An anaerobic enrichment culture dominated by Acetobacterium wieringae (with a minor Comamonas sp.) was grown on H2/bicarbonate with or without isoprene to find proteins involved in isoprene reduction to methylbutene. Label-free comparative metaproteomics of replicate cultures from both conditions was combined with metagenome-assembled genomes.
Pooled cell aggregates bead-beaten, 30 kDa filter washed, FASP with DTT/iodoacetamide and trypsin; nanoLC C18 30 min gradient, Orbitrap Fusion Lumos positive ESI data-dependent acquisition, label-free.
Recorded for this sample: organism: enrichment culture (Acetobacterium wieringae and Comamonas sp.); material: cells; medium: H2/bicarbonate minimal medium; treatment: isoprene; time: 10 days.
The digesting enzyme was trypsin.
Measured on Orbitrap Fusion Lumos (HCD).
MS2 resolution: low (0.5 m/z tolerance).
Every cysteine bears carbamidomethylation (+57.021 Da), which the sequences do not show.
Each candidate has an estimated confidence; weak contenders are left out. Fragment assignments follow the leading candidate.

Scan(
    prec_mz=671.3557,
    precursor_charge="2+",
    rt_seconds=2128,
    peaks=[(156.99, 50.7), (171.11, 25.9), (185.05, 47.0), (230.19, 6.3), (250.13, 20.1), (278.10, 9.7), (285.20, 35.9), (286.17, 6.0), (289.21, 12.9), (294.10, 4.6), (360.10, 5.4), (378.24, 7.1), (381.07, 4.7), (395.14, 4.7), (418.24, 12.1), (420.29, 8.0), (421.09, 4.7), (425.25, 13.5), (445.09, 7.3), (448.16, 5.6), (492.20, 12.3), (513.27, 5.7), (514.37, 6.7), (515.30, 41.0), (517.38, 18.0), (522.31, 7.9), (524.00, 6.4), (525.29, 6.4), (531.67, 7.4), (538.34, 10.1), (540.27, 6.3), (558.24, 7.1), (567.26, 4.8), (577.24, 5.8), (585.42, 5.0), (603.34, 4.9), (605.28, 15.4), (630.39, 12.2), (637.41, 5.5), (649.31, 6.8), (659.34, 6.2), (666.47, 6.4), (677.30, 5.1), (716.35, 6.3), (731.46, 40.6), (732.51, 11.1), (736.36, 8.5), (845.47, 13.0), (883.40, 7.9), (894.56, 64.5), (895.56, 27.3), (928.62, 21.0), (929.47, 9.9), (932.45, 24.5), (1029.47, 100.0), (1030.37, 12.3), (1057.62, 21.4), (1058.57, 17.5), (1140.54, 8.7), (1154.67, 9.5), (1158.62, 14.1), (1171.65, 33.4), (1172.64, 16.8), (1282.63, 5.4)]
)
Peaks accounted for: 289.21 y3 +AAK | 418.24 y4 +E | 517.38 y5 +V | 630.39 y6 +L | 731.46 y7 +T | 894.56 y8 +Y | 1057.62 y9 +Y | 1171.65 y10 +N | 171.11 b2 +AV | 285.20 b3 +N | 448.16 b4 +Y | 1154.67 y10-17 | 420.29 a4 | 732.51 y7 iso1 | 895.56 y8 iso1 | 1058.57 y9 iso1 | 1172.64 y10 iso1
Leading candidate: AVNYYTLVEAAK 99%
PTMs: none
Precursor mass error: -0.6 ppm
Matched intensity: 38%
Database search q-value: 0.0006
Neutral mass: 1340.697 Da